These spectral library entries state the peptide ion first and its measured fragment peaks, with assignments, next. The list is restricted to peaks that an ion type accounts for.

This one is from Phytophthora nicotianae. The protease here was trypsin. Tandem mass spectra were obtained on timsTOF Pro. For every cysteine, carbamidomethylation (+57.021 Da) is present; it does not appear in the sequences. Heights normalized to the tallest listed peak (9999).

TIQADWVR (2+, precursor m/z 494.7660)
m/z 315.132 intensité 112 int(QAD)
m/z 378.698 intensité 237 y6-H2O²⁺
m/z 460.273 intensité 648 y3
m/z 575.297 intensité 1173 y4
m/z 646.334 intensité 3054 y5
m/z 756.387 intensité 287 y6-H2O
m/z 757.366 intensité 1566 y6-NH3
m/z 774.395 intensité 9999 y6
m/z 887.472 intensité 171 y7
Match probability: 0.99

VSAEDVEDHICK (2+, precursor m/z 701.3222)
m/z 403.147 intensité 123 int(SAED)
m/z 484.207 intensité 131 b5-H2O
m/z 502.217 intensité 428 b5
m/z 557.291 intensité 574 y4
m/z 601.294 intensité 110 b6
m/z 672.317 intensité 521 y5
m/z 783.344 intensité 314 y6-H2O
m/z 801.357 intensité 995 y6
m/z 845.350 intensité 145 b8
m/z 900.428 intensité 964 y7
m/z 982.425 intensité 332 b9
m/z 998.443 intensité 107 y8-NH3
m/z 1015.457 intensité 1106 y8
m/z 1095.497 intensité 240 b10
m/z 1126.498 intensité 260 y9-H2O
m/z 1144.497 intensité 761 y9
m/z 1215.542 intensité 1784 y10
m/z 1302.565 intensité 2766 y11
m/z 1401.637 intensité 9999 parent
Match probability: 0.99

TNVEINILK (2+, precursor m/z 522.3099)
m/z 216.101 intensité 277 b2
m/z 260.198 intensité 187 y2
m/z 341.222 intensité 389 int(INI)
m/z 357.179 intensité 260 int(EIN)
m/z 427.185 intensité 514 b4-NH3
m/z 444.210 intensité 307 b4
m/z 470.261 intensité 538 int(EINI)
m/z 487.326 intensité 1289 y4
m/z 513.796 intensité 533 parent-NH3²⁺
m/z 557.293 intensité 192 b5
m/z 600.410 intensité 6391 y5
m/z 654.312 intensité 226 b6-NH3
m/z 711.446 intensité 1131 y6-H2O
m/z 729.454 intensité 9999 y6
m/z 766.406 intensité 272 b7-H2O
m/z 828.522 intensité 9921 y7
m/z 942.564 intensité 1321 y8
Match probability: 0.99

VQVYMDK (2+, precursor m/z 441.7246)
m/z 228.135 intensité 389 b2
m/z 262.141 intensité 657 y2
m/z 327.203 intensité 188 b3
m/z 391.202 intensité 138 int(QVY)
m/z 393.182 intensité 1363 y3
m/z 509.212 intensité 449 int(VYMD)
m/z 522.243 intensité 104 int(QVYM)
m/z 538.236 intensité 215 y4-H2O
m/z 556.246 intensité 4694 y4
m/z 655.315 intensité 9999 y5
m/z 765.364 intensité 1489 y6-H2O
m/z 766.347 intensité 5746 y6-NH3
m/z 783.374 intensité 5063 y6
m/z 882.440 intensité 264 parent
Match probability: 0.99

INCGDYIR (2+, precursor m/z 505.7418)
m/z 288.206 intensité 268 y2
m/z 388.168 intensité 138 b3
m/z 449.198 intensité 890 y7²⁺
m/z 451.269 intensité 1035 y3
m/z 496.728 intensité 165 parent-H2O²⁺
m/z 566.293 intensité 312 y4
m/z 623.318 intensité 5263 y5
m/z 783.346 intensité 9999 y6
m/z 880.362 intensité 2868 y7-NH3
m/z 897.392 intensité 7968 y7
Match probability: 0.99

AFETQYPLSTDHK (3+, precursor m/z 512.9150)
m/z 284.173 intensité 288 y2
m/z 292.133 intensité 227 int(QY)
m/z 348.154 intensité 182 b3
m/z 399.204 intensité 356 y3
m/z 431.194 intensité 224 b4-H2O
m/z 500.243 intensité 593 y4
m/z 522.226 intensité 180 int(ETQY)
m/z 536.254 intensité 219 y9-NH3²⁺
m/z 559.260 intensité 495 b5-H2O
m/z 569.267 intensité 614 y5-H2O
m/z 577.264 intensité 825 b5
m/z 587.283 intensité 2617 y5
m/z 650.811 intensité 387 y11-H2O²⁺
m/z 682.353 intensité 376 y6-H2O
m/z 700.371 intensité 2453 y6
m/z 740.326 intensité 938 b6
m/z 779.411 intensité 718 y7-H2O
m/z 797.419 intensité 9999 y7
m/z 942.463 intensité 706 y8-H2O
m/z 960.485 intensité 3791 y8
m/z 1088.548 intensité 320 y9
m/z 1171.578 intensité 204 y10-H2O
m/z 1189.576 intensité 1315 y10
m/z 1301.626 intensité 1722 y11-NH3
m/z 1318.639 intensité 1838 y11
m/z 1465.693 intensité 844 y12
Match probability: 0.99